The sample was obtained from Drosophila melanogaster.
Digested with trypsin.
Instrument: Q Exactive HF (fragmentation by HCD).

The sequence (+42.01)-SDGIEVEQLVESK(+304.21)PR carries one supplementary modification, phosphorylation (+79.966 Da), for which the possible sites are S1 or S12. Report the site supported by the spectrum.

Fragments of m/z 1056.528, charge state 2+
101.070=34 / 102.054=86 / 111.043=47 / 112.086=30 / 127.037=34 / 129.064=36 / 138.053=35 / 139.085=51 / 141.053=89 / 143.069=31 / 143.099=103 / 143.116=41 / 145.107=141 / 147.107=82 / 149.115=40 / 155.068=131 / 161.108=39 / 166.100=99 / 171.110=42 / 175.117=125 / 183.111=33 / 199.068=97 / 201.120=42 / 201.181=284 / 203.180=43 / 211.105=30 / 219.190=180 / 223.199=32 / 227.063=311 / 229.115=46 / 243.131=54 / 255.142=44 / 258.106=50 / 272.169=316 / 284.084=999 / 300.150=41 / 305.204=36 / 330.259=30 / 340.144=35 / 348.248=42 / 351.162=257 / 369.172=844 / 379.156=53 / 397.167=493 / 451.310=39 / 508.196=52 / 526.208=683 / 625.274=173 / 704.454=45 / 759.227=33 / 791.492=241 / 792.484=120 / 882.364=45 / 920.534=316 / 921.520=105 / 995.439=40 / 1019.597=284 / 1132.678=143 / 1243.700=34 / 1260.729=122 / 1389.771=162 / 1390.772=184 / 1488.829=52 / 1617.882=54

For y4 at 791.492, y5 at 920.534 and y6 at 1019.597, S1 gives a match and placement on S12 gives none. Answer: S1 ((+42.01)-S(+79.97)DGIEVEQLVESK(+304.21)PR).

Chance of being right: 99%
Fragment annotation: 284.084 b3-H3PO4 | 526.208 b5-H3PO4 | 397.167 b4-H3PO4 | 272.169 y2 | 920.534 y5 | 227.063 b2-H3PO4 | 1019.597 y6 | 791.492 y4 | 1390.772 y9 M+1 | 625.274 b6-H3PO4 | 1389.771 y9 | 1132.678 y7 | 175.117 y1 | 1260.729 y8 | 102.054 immonium E | 1617.882 y11 | 243.131 internal IE | 1488.829 y10 | 258.106 internal EQ | 229.115 internal EV | 882.364 b8-H3PO4 | 704.454 y3 | 255.142 y2-NH3 | 201.120 internal EV-CO | 171.110 internal GI | 300.150 internal GIE | 143.116 internal GI-CO | 995.439 b9-H3PO4 | 1243.700 y8-NH3 | 101.070 immonium Q | 112.086 immonium R-NH3 | 211.105 internal EV-H2O